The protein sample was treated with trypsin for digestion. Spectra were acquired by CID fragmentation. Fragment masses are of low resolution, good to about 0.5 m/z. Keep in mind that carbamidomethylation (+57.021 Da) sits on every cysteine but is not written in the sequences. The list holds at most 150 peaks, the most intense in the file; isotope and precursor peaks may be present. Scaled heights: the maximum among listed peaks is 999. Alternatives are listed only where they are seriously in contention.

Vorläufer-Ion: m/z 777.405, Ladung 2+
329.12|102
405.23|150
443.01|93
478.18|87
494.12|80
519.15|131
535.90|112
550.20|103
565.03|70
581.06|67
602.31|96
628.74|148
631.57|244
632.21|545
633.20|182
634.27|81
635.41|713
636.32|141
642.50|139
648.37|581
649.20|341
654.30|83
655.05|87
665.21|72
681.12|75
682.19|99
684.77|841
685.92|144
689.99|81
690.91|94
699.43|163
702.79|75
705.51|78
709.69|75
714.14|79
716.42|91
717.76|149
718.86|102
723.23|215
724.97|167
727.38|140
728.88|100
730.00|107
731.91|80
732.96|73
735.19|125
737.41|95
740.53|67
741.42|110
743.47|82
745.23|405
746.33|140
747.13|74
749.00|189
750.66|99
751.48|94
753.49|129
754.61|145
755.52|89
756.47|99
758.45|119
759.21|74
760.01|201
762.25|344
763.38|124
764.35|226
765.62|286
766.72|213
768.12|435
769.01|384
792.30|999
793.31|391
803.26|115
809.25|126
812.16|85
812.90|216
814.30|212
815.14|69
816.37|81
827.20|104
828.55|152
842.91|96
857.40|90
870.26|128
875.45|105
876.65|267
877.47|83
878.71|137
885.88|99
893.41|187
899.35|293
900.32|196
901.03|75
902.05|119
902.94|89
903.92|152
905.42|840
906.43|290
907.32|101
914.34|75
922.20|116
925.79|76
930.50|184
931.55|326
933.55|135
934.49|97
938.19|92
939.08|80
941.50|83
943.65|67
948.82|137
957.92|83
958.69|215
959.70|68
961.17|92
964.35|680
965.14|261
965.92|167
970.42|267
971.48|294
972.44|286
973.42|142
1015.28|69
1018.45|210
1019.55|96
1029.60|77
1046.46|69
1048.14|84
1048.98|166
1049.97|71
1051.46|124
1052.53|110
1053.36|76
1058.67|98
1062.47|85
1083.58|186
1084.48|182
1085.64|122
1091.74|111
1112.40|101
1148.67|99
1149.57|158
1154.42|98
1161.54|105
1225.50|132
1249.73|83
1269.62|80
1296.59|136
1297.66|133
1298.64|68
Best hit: QEFMILPVGASSFK (0.50)
Observed mass: 1552.795 Da
Assignments:
- b3+, 405.23
- b4-NH3+, 519.15
- b5-NH3+, 632.21
- b5-NH3+ isotope, 633.20
- b6-NH3+, 745.23
- b6-NH3+ isotope, 746.33
- b6+, 762.25
- b6+ isotope, 763.38
- p-H2O++, 768.12
- y8+, 792.30
- y8+ isotope, 793.31
- y9+, 905.42
- y9+ isotope, 906.43
- b9+, 1015.28
- y10+, 1018.45
- y10+ isotope, 1019.55
- y11+, 1149.57
- y12+, 1296.59
- y12+ isotope, 1297.66